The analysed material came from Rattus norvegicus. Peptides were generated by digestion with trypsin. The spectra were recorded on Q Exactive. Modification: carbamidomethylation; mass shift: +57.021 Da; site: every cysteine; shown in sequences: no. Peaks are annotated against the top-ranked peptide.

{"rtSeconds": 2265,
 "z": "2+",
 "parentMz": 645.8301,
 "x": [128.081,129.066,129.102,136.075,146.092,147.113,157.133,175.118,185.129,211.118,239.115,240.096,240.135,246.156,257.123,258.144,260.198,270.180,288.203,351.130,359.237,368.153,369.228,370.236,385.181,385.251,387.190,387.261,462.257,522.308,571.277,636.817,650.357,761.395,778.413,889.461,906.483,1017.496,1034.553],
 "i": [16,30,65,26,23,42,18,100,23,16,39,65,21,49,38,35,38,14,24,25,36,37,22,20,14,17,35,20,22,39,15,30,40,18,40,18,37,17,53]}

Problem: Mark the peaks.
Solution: 175.118 [y1]; 246.156 [y2]; 359.237 [y3]; 522.308 [y4]; 650.357 [y5]; 778.413 [y6]; 906.483 [y7]; 1034.553 [y8]; 257.123 [b2]; 385.181 [b3]; 761.395 [y6-NH3]; 889.461 [y7-NH3]; 1017.496 [y8-NH3]; 239.115 [b2-H2O]; 240.096 [b2-NH3]; 368.153 [b3-NH3]; 636.817 [prec-H2O++]; 157.133 [internal LA-CO]; 185.129 [internal LA]; 136.075 [Y immonium]

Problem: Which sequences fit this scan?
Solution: QQQQQQYLAR (prob. 0.99)

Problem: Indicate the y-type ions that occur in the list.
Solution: y1, y2, y3, y4, y5, y6, y7 and y8.

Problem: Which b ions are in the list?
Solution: b2 and b3.

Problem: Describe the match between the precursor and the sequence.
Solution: Taking 645.8311 as the calculated m/z, the error equals -1.5 ppm.

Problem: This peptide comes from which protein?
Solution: Golgi integral membrane protein 4 (Golim4, Q5BJK8), residues 409 to 418 (shared; other genes: 1).